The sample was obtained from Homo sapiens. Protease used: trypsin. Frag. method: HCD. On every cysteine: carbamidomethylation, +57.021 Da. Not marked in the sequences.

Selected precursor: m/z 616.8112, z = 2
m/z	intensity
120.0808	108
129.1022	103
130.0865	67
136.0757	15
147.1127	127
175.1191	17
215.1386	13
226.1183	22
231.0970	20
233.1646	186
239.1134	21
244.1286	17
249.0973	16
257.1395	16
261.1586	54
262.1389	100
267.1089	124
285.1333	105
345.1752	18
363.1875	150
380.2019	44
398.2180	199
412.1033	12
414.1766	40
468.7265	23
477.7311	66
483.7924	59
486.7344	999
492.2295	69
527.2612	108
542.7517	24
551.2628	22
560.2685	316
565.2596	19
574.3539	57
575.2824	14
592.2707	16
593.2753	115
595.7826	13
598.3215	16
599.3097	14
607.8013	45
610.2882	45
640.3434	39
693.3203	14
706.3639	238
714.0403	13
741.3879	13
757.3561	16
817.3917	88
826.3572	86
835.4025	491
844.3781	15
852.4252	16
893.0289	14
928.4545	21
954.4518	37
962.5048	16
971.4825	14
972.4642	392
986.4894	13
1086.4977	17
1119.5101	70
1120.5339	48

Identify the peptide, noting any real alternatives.
IFHELTQ(deam)TDK
Conf.: 99%

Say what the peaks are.
120.0808 is imm(F), 129.1022 is y1-H2O+, 130.0865 is y1-NH3+, 147.1127 is y1+, 215.1386 is LT internal, 231.0970 is TQ(deam) internal, 233.1646 is a2+, 239.1134 is HE-CO internal, 244.1286 is y2-H2O+, 249.0973 is HE-H2O internal, 257.1395 is FH-CO internal, 261.1586 is b2+, 262.1389 is y2+, 267.1089 is HE internal, 285.1333 is FH internal, 345.1752 is y3-H2O+, 363.1875 is y3+, 398.2180 is b3+, 414.1766 is FHE internal, 477.7311 is b8-NH3++, 486.7344 is y8++, 492.2295 is y4+, 527.2612 is b4+, 551.2628 is y9-H2O++, 560.2685 is y9++, 593.2753 is y5+, 607.8013 is p-H2O++, 640.3434 is b5+, 706.3639 is y6+, 741.3879 is b6+, 817.3917 is y7-H2O+, 835.4025 is y7+, 852.4252 is b7-H2O+, 954.4518 is b8-NH3+, 971.4825 is b8+, 972.4642 is y8+, 1086.4977 is b9+

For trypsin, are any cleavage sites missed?
None present.

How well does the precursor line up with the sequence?
Computed m/z 616.8115, giving -0.5 ppm error.